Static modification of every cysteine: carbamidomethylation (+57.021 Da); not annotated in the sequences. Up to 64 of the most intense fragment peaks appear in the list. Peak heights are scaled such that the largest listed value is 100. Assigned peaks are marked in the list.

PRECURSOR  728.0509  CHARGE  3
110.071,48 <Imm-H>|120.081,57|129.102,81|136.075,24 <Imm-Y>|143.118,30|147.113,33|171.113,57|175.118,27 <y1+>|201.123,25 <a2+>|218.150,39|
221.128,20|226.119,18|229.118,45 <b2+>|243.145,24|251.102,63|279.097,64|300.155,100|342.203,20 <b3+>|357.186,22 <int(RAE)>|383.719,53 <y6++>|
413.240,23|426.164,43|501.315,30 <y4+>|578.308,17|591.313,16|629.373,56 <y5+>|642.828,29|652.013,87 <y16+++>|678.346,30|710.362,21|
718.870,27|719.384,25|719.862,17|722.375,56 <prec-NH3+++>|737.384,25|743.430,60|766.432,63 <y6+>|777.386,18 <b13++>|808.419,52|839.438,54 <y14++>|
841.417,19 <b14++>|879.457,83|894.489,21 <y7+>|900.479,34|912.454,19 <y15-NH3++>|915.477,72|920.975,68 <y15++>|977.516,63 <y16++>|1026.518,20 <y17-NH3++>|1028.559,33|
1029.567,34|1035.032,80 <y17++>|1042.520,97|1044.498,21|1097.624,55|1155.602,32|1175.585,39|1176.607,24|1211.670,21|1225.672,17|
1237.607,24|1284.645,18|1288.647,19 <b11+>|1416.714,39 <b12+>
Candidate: IDLYANRAEELQHQVLNR (firm)
Cleavages seen: 9 of 17 | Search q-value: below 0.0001 | Measured neutral mass: 2181.131 Da
Further peaks fit a co-eluting peptide: VAELYAAFEKDAK (2+), giving 147.113 -> y1+, 171.113 -> b2+, 218.150 -> y2+, 300.155 -> b3+, 413.240 -> b4+, 737.384 -> y6+, 808.419 -> y7+, 879.457 -> y8+, 1042.520 -> y9+, 1155.602 -> y10+, 1237.607 -> b11+, 1284.645 -> y11+

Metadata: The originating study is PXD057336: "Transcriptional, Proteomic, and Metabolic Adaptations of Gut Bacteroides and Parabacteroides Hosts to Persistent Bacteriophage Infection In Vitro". The protease here was trypsin. Acquisition details: instrument Orbitrap Exploris 480, fragmentation HCD.